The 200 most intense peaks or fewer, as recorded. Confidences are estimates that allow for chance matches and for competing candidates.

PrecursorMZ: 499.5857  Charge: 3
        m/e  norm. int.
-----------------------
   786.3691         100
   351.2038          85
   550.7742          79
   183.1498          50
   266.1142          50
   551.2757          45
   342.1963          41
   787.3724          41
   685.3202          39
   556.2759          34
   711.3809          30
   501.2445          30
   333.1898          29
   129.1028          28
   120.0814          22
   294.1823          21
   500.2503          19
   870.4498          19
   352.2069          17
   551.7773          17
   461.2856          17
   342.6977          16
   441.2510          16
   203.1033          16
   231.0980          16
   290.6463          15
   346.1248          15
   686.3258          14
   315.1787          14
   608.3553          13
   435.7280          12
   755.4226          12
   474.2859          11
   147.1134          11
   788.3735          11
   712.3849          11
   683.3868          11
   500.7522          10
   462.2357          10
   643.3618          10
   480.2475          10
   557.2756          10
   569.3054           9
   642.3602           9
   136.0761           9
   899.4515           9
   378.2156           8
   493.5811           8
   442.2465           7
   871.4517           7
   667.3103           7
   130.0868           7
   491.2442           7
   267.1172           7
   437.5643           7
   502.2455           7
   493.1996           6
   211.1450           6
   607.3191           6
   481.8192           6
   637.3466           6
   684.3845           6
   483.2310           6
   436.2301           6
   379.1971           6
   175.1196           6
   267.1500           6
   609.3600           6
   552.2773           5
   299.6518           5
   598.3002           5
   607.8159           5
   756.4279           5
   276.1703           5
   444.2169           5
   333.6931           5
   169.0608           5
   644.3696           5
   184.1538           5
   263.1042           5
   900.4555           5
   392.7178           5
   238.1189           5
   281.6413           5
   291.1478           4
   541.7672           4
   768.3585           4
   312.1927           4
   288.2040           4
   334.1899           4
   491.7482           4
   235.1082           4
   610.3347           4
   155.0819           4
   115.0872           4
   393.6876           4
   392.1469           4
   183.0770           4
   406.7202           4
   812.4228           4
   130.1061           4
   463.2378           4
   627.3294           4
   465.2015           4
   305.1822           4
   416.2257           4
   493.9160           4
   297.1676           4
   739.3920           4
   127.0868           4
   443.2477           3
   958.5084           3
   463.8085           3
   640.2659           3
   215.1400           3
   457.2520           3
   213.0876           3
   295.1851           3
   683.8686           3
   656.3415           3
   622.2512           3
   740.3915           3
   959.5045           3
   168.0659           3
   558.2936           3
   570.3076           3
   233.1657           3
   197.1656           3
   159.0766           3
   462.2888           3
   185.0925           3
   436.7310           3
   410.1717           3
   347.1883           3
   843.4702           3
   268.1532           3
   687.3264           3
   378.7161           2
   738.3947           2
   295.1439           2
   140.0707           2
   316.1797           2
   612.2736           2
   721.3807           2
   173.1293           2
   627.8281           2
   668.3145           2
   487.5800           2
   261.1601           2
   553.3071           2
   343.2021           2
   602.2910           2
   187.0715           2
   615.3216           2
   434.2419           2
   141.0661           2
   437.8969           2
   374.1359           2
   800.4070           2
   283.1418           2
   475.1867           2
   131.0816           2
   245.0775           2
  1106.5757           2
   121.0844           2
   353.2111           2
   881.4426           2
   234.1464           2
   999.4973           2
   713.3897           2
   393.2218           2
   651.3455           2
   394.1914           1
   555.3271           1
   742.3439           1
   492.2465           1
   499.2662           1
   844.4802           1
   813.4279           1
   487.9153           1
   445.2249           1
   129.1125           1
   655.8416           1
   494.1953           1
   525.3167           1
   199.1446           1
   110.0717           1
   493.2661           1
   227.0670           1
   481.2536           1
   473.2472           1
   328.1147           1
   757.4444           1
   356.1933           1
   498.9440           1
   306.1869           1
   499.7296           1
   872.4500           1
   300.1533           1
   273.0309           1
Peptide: GTREGPITEDFFK
Conf.: firm
Calculated monoisotopic mass: 1495.7307 Da; Precursor error: +3.0 ppm; Bond coverage: 11 of 12; Protein match: Conserved oligomeric Golgi complex subunit 6 (COG6, Q9Y2V7); Location: 172-184; Neutral mass: 1495.735 Da; Order taken from the database: G1-T2
Peaks accounted for: 120.0814 is imm F | 121.0844 is imm F iso1 | 129.1028 is y1-H2O | 129.1125 is imm R | 130.0868 is y1-NH3 | 130.1061 is y1-H2O iso1 | 131.0816 is a2 | 141.0661 is b2-H2O | 147.1134 is y1 | 159.0766 is b2 | 276.1703 is y2-H2O | 290.6463 is b6-H2O++ | 291.1478 is b6-H2O++ iso1 | 294.1823 is y2 | 295.1851 is y2 iso1 | 297.1676 is b3-H2O | 299.6518 is b6++ | 300.1533 is b6++ iso1 | 312.1927 is int(PIT) | 315.1787 is b3 | 316.1797 is b3 iso1 | 328.1147 is int(TED-H2O) | 346.1248 is int(TED) | 347.1883 is b7-H2O++ | 356.1933 is b7++ | 374.1359 is int(EDF-H2O) | 392.1469 is int(EDF) | 393.6876 is y6++ | 394.1914 is y6++ iso1 | 406.7202 is b8++ | 410.1717 is int(DFF) | 416.2257 is a4 | 441.2510 is y3 | 444.2169 is b4 | 462.2357 is b9-H2O++ | 473.2472 is a5 | 483.2310 is b5-H2O | 493.5811 is precursor-H2O+++ | 493.9160 is precursor-H2O+++ iso1 | 501.2445 is b5 | 502.2455 is b5 iso1 | 556.2759 is y4 | 557.2756 is y4 iso1 | 598.3002 is b6 | 602.2910 is b11++ | 667.3103 is y5-H2O | 668.3145 is y5-H2O iso1 | 683.3868 is a7 | 684.3845 is a7 iso1 | 685.3202 is y5 | 686.3258 is y5 iso1 | 687.3264 is y5 iso2 | 711.3809 is b7 | 712.3849 is b7 iso1 | 713.3897 is b7 iso2 | 768.3585 is y6-H2O | 786.3691 is y6 | 787.3724 is y6 iso1 | 788.3735 is y6 iso2 | 812.4228 is b8 | 813.4279 is b8 iso1 | 881.4426 is y7-H2O | 899.4515 is y7 | 900.4555 is y7 iso1

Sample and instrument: Material from Homo sapiens was analysed. The digestion used trypsin. The fragmentation method was HCD.